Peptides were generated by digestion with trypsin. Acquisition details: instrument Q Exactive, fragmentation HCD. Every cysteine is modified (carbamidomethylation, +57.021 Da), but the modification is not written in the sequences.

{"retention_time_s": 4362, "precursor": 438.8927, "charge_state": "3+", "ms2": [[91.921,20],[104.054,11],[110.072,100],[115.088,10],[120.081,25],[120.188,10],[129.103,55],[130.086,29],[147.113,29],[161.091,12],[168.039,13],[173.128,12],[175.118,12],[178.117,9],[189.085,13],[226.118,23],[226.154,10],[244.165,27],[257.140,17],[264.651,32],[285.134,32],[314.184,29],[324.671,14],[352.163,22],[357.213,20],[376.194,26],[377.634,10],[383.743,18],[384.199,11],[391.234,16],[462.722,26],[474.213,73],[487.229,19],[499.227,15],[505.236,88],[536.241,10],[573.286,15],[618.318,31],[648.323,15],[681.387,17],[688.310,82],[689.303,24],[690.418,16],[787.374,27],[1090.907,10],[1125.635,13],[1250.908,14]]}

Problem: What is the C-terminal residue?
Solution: Lysine [K].

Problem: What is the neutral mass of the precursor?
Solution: In daltons, 1313.656, from (m/z − 1.00728) × 3.

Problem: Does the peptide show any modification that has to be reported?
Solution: No modification to report.

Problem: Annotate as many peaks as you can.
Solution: 147.113 is y1, 244.165 is y2, 391.234 is y3, 264.651 is y4^2+, 314.184 is y5^2+, 474.213 is b4, 573.286 is b5, 688.310 is b6, 787.374 is b7, 462.722 is b8^2+, 129.103 is y1-H2O, 130.086 is y1-NH3, 226.154 is y2-H2O, 257.140 is HF-CO internal, 285.134 is HF internal, 352.163 is DVH internal, 499.227 is DVHF internal, 104.054 is Imm-M, 110.072 is Imm-H, 120.081 is Imm-F

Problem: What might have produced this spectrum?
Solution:
* REMGVDVHFPK: 0.99

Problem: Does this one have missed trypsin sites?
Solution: 1 missed: after R1.

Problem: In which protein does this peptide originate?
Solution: Neuroblast differentiation-associated protein AHNAK (AHNAK, Q09666), residues 5676 to 5686.

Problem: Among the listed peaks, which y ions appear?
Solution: y1, y2, y3, y4 and y5.